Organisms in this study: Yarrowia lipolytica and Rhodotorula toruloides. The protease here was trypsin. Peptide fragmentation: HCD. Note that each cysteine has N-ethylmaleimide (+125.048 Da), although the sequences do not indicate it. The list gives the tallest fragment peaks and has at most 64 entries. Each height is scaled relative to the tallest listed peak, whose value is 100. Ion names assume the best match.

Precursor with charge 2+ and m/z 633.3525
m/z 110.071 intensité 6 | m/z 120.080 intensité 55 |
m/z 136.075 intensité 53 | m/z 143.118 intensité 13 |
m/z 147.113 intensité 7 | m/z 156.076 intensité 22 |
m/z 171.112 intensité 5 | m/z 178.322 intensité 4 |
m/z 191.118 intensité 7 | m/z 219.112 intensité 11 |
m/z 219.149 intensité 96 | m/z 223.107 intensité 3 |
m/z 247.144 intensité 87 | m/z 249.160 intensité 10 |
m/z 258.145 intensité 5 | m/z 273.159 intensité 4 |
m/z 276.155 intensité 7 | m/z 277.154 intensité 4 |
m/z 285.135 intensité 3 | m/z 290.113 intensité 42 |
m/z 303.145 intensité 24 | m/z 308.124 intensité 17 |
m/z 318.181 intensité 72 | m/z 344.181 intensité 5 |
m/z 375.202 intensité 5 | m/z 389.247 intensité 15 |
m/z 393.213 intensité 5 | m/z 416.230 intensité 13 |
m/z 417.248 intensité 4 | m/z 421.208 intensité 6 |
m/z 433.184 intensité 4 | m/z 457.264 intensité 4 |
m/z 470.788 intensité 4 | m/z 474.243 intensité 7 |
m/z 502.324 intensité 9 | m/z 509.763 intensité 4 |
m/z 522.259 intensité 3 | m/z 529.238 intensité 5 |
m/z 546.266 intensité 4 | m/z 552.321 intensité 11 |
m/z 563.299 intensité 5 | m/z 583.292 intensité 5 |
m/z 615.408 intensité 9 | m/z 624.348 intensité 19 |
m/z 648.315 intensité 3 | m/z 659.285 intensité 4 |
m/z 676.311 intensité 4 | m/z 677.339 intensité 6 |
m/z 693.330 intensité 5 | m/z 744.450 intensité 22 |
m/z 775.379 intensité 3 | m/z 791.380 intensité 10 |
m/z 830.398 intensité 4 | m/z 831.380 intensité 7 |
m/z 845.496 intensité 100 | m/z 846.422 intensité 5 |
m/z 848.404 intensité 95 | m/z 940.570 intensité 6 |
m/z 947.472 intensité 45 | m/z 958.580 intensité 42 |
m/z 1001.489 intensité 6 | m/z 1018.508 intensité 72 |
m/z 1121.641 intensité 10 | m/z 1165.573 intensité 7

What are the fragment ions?
147.113 y1 | 276.155 y2 | 502.324 y4 | 615.408 y5 | 744.450 y6 | 845.496 y7 | 958.580 y8 | 1121.641 y9 | 308.124 b3 | 421.208 b4 | 522.259 b5 | 258.145 y2-H2O | 940.570 y8-H2O | 470.788 y8-H2O(2+) | 552.321 y9-H2O(2+) | 290.113 b3-H2O | 393.213 a4 | 624.348 p-H2O(2+) | 344.181 int LTE | 457.264 int LTEL | 136.075 imm Y

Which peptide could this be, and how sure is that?
  GSYLTELLLEK [secure]

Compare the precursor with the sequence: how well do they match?
Theoretical m/z 633.3530; mass error -0.8 ppm.

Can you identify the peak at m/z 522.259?
Peak at m/z 522.259, assigned b5: the first 5 residues (GSYLT), charge 1+.

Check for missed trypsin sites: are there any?
None present.